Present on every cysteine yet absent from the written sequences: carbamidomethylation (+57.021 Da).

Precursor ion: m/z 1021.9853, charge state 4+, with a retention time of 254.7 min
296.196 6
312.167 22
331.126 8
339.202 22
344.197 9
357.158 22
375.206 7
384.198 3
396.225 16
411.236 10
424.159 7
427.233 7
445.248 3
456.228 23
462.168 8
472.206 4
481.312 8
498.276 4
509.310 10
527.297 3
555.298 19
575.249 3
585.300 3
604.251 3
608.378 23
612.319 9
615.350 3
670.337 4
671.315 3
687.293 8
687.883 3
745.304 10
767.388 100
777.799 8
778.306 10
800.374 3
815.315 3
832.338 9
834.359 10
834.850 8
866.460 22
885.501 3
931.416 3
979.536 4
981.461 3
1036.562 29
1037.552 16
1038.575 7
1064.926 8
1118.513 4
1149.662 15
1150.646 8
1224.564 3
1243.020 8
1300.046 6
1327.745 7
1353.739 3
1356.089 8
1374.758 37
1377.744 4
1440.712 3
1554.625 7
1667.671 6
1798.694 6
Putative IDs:
- NHGDSPHSPDMSYEIMSQDLQDLLPQLGLVPCVVVGH 90%
PTMs: only the fixed ones
Bond coverage: 17 of 36
From protein: sn-1-specific diacylglycerol lipase ABHD11 (ABHD11, Q8NFV4)
Location: 95-131
Taxon: Homo sapiens
Precursor neutral mass: 4083.912 Da
Stretches of unproven order: N1-D4, S5-H7, P9-E14, S17-D19, L20-D22, P25-Q26, C32-V33, V35-H37
Peak labels: y3 312.167; internal SQD 331.126; internal LPQ 339.202; internal VPC 357.158; y7++ 384.198; internal PQLG 396.225; y4 411.236; b4 424.159; internal VPCV 456.228; internal MSQD 462.168; internal DLQD 472.206; internal PQLGL 509.310; internal PCVVV 555.298; internal PQLGLV 608.378; internal PCVVVG 612.319; y6 670.337; y13++ 687.883; b7 745.304; y7 767.388; b14++ 777.799; b14++ iso1 778.306; b8-NH3 815.315; b8 832.338; y8 866.460; y9 979.536; y10 1036.562; b19++ 1064.926; y11 1149.662; b22++ 1243.020; b24++ 1356.089; y13 1374.758; b15 1667.671; b16 1798.694

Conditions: The sample was obtained from Homo sapiens. Recorded for this sample: material: colon mucosa biopsy (sigmoid); clinical group: healthy control; method: nanoLC C18, Q Exactive Plus, positive DDA, label-free. How were the ions fragmented? By HCD.